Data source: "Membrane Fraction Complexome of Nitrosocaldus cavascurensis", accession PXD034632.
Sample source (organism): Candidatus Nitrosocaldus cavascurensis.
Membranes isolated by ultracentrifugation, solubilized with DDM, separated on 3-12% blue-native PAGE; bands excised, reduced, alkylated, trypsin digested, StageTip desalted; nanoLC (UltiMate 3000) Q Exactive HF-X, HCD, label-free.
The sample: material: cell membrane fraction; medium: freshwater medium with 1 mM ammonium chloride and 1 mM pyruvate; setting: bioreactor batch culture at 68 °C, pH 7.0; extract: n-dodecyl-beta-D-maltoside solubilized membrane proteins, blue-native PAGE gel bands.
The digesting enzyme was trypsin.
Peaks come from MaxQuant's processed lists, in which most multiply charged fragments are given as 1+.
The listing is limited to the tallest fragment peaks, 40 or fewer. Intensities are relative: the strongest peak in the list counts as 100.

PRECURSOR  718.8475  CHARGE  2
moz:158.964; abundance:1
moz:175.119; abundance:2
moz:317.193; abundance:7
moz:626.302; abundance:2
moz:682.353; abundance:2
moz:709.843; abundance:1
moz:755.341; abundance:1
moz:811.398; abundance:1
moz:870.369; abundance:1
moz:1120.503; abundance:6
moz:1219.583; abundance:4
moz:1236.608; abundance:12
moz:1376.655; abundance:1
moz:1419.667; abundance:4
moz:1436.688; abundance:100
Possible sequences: {"AMTGKEIMEEAAR": "uncertain"}
Neutral mass: 1435.680 Da
Fragment assignments:
moz:158.964; abundance:1; annotation:unknown
moz:175.119; abundance:2; annotation:y1
moz:317.193; abundance:7; annotation:y3
moz:626.302; abundance:2; annotation:unknown
moz:682.353; abundance:2; annotation:unknown
moz:709.843; abundance:1; annotation:precursor-H2O²⁺
moz:755.341; abundance:1; annotation:unknown
moz:811.398; abundance:1; annotation:unknown
moz:870.369; abundance:1; annotation:unknown
moz:1120.503; abundance:6; annotation:b10
moz:1219.583; abundance:4; annotation:unknown
moz:1236.608; abundance:12; annotation:unknown
moz:1376.655; abundance:1; annotation:unknown
moz:1419.667; abundance:4; annotation:unknown
moz:1436.688; abundance:100; annotation:precursor